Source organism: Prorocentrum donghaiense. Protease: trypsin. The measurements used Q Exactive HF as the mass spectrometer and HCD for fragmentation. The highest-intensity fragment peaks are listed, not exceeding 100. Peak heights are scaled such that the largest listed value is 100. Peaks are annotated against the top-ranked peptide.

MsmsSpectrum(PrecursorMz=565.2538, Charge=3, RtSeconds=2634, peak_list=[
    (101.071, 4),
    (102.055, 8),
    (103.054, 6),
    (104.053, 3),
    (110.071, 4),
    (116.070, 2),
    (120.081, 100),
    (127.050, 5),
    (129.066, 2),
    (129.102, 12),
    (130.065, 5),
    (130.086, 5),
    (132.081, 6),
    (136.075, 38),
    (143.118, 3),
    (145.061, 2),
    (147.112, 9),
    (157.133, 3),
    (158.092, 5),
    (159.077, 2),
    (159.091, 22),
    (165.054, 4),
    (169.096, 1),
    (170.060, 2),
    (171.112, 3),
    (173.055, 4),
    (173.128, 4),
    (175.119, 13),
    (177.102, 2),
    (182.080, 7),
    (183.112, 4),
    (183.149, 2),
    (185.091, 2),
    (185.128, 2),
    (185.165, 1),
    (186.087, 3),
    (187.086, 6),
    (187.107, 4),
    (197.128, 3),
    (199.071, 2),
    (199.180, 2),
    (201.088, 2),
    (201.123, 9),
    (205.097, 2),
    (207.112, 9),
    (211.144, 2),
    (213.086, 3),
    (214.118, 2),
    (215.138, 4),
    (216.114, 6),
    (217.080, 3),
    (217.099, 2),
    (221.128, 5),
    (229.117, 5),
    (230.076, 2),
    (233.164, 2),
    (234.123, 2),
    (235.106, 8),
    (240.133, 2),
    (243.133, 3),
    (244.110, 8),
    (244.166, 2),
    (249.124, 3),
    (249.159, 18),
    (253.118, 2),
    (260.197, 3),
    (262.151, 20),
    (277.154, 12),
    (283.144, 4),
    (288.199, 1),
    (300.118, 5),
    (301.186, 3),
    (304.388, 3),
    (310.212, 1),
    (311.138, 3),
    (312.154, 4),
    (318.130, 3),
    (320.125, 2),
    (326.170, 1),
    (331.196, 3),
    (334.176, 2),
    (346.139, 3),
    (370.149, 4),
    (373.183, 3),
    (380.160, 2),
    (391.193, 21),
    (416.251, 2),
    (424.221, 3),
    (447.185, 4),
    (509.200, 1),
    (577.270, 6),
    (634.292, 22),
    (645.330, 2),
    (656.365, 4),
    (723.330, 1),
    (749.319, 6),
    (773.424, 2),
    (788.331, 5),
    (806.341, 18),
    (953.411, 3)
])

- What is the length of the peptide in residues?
  Residues: 14.

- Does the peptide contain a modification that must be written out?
  No, none to report.

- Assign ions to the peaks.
  175.119 y1+ +R | 262.151 y2+ +S | 391.193 y3+ +E | 577.270 y4+ +W | 634.292 y5+ +G | 749.319 y6+ +D | 806.341 y7+ +G | 953.411 y8+ +F | 277.154 b2+ +IY | 424.221 b3+ +F | 158.092 y1-NH3+ | 373.183 y3-H2O+ | 788.331 y7-H2O+ | 723.330 b6-H2O+ | 249.159 a2+ | 145.061 internal-GD-CO | 173.055 internal-GD | 177.102 internal-FG-CO | 199.071 internal-SE-H2O | 205.097 internal-FG | 207.112 internal-FS-CO | 216.114 internal-GW-CO | 217.080 internal-SE | 217.099 internal-FS-H2O | 221.128 internal-TF-CO | 230.076 internal-GDG | 235.106 internal-FS | 244.110 internal-GW | 249.124 internal-TF | 283.144 internal-YF-CO | 300.118 internal-SET-H2O | 311.138 internal-YF | 318.130 internal-SET | 320.125 internal-FGD | 102.055 imm. E | 120.081 imm. F | 136.075 imm. Y | 159.091 imm. W

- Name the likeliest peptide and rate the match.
  IYFSETFGDGWESR
Confidence in the match: 0.99

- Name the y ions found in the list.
  y1, y2, y3, y4, y5, y6, y7 and y8.

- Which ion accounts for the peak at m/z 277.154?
  m/z 277.154 is assigned as b2+, that is, the first 2 residues (IY), charge 1+.

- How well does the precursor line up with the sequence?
  The mass error is -1.4 ppm, as the calculated m/z is 565.2546.